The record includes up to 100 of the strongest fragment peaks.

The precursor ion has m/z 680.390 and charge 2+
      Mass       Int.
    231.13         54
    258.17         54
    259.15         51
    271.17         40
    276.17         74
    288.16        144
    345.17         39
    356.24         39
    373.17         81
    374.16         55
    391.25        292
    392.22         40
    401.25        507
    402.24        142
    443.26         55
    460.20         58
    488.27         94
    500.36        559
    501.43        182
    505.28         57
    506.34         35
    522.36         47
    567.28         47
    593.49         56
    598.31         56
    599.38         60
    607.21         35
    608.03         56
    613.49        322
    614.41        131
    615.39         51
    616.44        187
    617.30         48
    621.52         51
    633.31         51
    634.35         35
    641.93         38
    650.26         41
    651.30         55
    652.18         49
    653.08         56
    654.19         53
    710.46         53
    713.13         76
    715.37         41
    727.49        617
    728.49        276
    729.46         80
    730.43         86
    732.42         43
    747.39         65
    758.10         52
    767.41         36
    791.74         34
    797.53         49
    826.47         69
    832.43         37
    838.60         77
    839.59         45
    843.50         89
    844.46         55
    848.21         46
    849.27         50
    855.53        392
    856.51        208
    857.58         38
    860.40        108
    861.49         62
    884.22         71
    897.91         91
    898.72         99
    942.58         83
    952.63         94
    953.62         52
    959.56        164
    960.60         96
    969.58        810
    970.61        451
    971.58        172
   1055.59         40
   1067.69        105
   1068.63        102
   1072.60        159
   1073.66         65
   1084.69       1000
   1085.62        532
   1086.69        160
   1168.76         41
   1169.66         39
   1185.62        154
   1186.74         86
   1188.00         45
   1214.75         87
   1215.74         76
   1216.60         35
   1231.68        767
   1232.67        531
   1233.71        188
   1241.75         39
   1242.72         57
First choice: KFDNQNLVIIR (99%)
Mods: none; Chemical formula: C61H102N18O17; Calculated mass: 1358.7670 Da; Explained intensity: 77%; Backbone bonds with an ion: 10 of 10; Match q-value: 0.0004; Species: Mesomycoplasma hyopneumoniae; Measured neutral mass: 1358.765 Da
Ion assignments: y9 (1084.69), y8 (969.58), y10 (1231.68), y6 (727.49), y4 (500.36), y9 M+1 (1085.62), y10 M+1 (1232.67), y3 (401.25), y8 M+1 (970.61), y7 (855.53), y5 (613.49), b3 (391.25), y6 M+1 (728.49), y7 M+1 (856.51), y10++ (616.44), y4 M+1 (501.43), b8 (959.56), b9 (1072.60), b10 (1185.62), y2 (288.16), y3 M+1 (402.24), y5 M+1 (614.41), b7 (860.40), y9-NH3 (1067.69), b8 M+1 (960.60), y8-NH3 (952.63), b4-NH3 (488.27), b7-NH3 (843.50), y10-NH3 (1214.75), b10 M+1 (1186.74), b3-H2O (373.17), y7-NH3 (838.60), y10-NH3 M+1 (1215.74), b2 (276.17), b9 M+1 (1073.66), b6 (747.39), b7 M+1 (861.49), b4 (505.28), b7-NH3 M+1 (844.46), b2-H2O (258.17), y6-NH3 (710.46), y8-NH3 M+1 (953.62), b5 (633.31), y7-NH3 M+1 (839.59), b9-NH3 (1055.59), b3 M+1 (392.22), y2-NH3 (271.17), a7 (832.43)

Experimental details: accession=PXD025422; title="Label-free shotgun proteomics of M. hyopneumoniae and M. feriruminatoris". The study's record names Mesomycoplasma hyopneumoniae 232 and Mycoplasma feriruminatoris. Peptides were generated by digestion with trypsin. Acquisition: CID on LTQ Orbitrap Velos. MS2 resolution: low (0.5 m/z tolerance).